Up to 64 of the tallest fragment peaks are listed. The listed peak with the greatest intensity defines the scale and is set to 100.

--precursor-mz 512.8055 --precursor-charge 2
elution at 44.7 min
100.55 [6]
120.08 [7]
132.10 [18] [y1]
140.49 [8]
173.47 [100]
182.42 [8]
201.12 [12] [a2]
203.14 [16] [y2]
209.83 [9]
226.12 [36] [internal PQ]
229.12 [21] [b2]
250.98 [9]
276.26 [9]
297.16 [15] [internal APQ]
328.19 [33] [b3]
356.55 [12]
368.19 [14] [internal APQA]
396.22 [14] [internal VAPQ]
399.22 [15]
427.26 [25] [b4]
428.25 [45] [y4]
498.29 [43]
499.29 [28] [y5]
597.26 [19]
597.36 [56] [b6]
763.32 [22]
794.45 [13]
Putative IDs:
1. VEVVVAPQAL (prob. 99%)
Mods: none
Monoisotopic mass: 1023.5964 Da
Protein match: Triosephosphate isomerase (tpi1, B6K664)
Species: Schizosaccharomyces japonicus
Specificity: one end was not made by the enzyme

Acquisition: The origin of the sample is Schizosaccharomyces japonicus. Conditions of this sample: material: vegetative cells; genotype: Pab2-TurboID fusion; treatment: bait: Pab2-TurboID proximity labeling; extract: streptavidin enrichment of biotinylated proteins. Peptides were generated by digestion with trypsin. Peptides were fragmented with HCD and the spectra were recorded on Orbitrap Fusion.